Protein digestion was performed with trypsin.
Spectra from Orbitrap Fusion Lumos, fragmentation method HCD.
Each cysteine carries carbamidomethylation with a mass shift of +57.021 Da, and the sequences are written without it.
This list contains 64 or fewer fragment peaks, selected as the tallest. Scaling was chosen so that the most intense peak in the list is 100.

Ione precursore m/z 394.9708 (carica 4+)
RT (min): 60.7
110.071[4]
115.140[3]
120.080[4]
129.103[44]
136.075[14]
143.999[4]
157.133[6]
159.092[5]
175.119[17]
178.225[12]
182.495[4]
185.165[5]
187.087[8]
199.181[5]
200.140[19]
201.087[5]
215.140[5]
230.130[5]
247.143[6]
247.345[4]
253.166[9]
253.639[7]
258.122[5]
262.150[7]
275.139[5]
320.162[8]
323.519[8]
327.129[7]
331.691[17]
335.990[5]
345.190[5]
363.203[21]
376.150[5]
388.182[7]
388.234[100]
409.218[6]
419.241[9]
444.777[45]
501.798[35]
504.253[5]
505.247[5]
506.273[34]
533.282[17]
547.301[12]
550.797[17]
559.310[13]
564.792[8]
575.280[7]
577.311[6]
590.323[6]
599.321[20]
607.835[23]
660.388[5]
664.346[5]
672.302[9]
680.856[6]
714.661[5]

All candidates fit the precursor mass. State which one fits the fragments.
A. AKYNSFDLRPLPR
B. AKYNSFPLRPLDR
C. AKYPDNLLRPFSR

Select C (AKYPDNLLRPFSR).

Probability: 99%
Ion assignments:
  120.080 imm. F
  136.075 imm. Y
  175.119 y1+
  200.140 b2+
  253.639 y4++
  262.150 y2+
  327.129 internal PDN
  331.691 y5++
  345.190 b3-H2O+
  363.203 b3+
  376.150 internal YPD
  388.234 y6++
  409.218 y3+
  444.777 y7++
  501.798 y8++
  506.273 y4+
  550.797 y9-NH3++
  559.310 y9++
  575.280 b5+
  599.321 y10-NH3++
  607.835 y10++
  672.302 b6-NH3+
  680.856 y11-NH3++